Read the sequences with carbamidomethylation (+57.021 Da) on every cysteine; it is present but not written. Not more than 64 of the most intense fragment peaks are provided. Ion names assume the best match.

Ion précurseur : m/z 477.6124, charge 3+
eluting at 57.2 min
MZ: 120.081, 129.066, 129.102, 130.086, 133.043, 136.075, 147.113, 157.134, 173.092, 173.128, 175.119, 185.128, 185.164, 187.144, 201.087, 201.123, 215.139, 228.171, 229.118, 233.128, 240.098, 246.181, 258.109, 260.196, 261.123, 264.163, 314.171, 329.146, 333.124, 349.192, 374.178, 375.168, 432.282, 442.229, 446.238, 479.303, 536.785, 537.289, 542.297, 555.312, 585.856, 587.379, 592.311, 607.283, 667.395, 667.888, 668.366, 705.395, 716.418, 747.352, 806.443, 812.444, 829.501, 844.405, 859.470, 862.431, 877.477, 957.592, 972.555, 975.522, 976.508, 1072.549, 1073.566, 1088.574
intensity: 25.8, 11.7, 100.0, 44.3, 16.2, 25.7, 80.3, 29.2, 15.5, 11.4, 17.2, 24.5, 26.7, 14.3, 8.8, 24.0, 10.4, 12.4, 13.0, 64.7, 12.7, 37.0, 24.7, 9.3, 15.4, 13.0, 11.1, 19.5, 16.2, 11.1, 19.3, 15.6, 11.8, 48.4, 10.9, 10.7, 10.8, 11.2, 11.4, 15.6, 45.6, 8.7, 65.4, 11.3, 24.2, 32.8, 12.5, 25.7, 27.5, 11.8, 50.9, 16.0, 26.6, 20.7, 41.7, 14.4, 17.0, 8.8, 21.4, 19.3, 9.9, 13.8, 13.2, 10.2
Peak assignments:
  147.113 y1 +K
  246.181 y2 +V
  587.379 y5 +DLI
  716.418 y6 +E
  829.501 y7 +L
  957.592 y8 +K
  479.303 y8^2
  585.856 y11^2 +GGV
  667.395 y12^2 +Y
  261.123 b2 +PY
  375.168 b4 +GG
  1072.549 b10
  536.785 b10^2
  129.102 y1-H2O
  130.086 y1-NH3
  228.171 y2-H2O
  233.128 a2
  136.075 Y immonium
  537.289 b10^2+i
Proposed peptides:
- PYGGVKLEDLIVK | 99%
Mods: none | Formula: C67H111N15O19 | Precursor error: -1.9 ppm | Intensity explained: 40% | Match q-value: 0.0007 | Observed mass: 1429.815 Da | Cleavage: one end was not made by the enzyme

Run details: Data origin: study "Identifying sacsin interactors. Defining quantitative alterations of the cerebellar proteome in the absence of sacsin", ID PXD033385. Species listed for the study: Homo sapiens and Mus musculus. Recorded for this sample: strain: C57BL/6; material: cerebellum; genotype: Sacs knockout; extract: whole tissue lysate (8 M urea); method: Orbitrap Exploris 480. The protease used was trypsin. Method used for fragmentation: HCD.